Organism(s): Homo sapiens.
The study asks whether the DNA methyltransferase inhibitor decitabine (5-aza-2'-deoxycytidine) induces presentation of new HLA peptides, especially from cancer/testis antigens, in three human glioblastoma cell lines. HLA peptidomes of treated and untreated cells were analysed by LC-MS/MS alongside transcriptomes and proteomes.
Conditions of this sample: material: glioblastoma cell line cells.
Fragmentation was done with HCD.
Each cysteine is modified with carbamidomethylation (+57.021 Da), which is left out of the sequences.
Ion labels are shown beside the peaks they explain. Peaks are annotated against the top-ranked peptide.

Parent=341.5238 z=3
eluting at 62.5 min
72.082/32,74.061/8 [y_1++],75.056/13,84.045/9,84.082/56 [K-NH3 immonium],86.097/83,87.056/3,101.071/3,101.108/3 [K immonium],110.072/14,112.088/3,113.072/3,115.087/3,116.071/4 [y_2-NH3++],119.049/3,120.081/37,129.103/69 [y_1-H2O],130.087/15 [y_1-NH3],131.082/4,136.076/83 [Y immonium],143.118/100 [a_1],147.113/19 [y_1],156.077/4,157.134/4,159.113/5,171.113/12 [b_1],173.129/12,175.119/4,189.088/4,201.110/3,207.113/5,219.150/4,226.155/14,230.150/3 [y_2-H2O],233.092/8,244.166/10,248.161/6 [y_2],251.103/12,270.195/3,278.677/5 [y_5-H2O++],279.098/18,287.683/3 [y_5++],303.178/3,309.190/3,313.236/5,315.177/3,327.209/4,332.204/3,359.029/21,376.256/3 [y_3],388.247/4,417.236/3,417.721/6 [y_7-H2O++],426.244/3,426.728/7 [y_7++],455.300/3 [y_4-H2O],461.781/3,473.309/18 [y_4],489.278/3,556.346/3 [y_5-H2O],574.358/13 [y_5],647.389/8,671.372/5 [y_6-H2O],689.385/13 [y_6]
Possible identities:
1. [+42.0106]-KYDTPKTK, 0.95
Elemental formula: C46H75N11O15; Calculated mass: 1021.5444 Da; Bond coverage: 7 of 7; Protein's organism: Homo sapiens; Precursor neutral mass: 1021.550 Da; Residues the ladder does not order: none